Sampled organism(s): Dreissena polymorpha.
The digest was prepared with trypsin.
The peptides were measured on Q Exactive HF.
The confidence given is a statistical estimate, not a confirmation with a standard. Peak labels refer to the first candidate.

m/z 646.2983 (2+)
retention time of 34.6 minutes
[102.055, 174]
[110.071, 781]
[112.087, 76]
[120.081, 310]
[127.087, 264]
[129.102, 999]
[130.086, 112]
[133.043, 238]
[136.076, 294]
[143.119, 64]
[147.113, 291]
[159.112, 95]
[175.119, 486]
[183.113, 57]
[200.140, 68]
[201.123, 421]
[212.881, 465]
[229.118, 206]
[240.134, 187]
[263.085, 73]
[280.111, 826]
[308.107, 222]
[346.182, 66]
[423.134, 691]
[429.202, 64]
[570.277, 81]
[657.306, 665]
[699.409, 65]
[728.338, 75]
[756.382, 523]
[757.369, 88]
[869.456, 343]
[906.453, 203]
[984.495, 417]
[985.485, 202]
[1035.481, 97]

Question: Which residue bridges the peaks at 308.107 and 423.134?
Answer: Peak-to-peak difference 115.027; matches aspartate (D), residue mass 115.027.

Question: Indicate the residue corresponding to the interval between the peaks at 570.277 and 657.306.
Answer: A gap of 87.029 fits serine (S), residue mass 87.032.

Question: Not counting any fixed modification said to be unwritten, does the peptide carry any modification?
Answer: Yes. Modification(s): carbamidomethylation on C1.

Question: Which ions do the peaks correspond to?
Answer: 175.12 y1 +R | 346.18 y3 +GN | 570.28 y5 +SH | 657.31 y6 +S | 756.38 y7 +V | 869.46 y8 +L | 984.50 y9 +D | 308.11 b2 +C[Carbamidomethyl]F | 423.13 b3 +D | 133.04 a1 | 280.11 a2 | 201.12 internal DL-CO | 229.12 internal DL | 110.07 immonium H | 112.09 immonium R-NH3 | 120.08 immonium F

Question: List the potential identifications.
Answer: C[Carbamidomethyl]FDLVSSHGNR
Conf.: confident, 99%

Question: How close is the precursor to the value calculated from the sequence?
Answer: theoretical_mz=646.2960; error=+3.5 ppm.